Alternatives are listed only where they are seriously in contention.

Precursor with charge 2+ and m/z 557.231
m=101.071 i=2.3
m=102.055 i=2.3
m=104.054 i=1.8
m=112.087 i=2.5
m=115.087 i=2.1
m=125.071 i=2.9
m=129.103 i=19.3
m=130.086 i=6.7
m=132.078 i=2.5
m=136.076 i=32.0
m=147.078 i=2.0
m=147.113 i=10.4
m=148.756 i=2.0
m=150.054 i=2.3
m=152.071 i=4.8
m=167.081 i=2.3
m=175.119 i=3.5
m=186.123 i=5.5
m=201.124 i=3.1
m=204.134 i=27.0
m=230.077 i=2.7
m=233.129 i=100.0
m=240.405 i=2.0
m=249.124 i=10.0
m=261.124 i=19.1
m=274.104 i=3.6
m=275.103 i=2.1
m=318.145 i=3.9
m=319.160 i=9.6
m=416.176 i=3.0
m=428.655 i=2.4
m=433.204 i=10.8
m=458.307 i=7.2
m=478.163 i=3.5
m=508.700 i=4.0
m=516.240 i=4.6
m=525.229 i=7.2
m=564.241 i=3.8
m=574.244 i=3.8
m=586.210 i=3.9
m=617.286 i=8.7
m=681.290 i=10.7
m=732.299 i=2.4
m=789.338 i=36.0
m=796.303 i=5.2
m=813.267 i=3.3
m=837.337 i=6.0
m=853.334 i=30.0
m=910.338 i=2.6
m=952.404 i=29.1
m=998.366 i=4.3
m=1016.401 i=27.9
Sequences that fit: {"PYGDTM[Oxidation]NDGK": "99%"}
Molecular formula: C45H68N12O19S; Theoretical neutral mass: 1112.4444 Da; Explained intensity: 83%; Bond coverage: 8 of 9; Precursor neutral mass: 1112.447 Da; Residues whose order the peaks leave open: T5-M6
Peak annotations:
104.054 → M immonium
129.103 → y(1)-H2O
130.086 → y(1)-NH3
136.076 → Y immonium
147.113 → y(1)
186.123 → y(2)-H2O
204.134 → y(2)
230.077 → int ND
233.129 → a(2)
261.124 → b(2)
274.104 → int GDT
318.145 → b(3)
319.160 → y(3)
416.176 → y(4)-NH3
433.204 → y(4)
478.163 → int DTM[Oxidation]N
508.700 → y(9) 2+
516.240 → y(5)-CH4SO
525.229 → prec-CH4SO 2+
617.286 → y(6)-CH4SO
681.290 → y(6)
789.338 → y(8)-CH4SO
796.303 → y(7)
853.334 → y(8)
910.338 → b(8)
952.404 → y(9)-CH4SO
1016.401 → y(9)

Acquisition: Digested with trypsin. Spectra were recorded on Q Exactive HF using HCD fragmentation.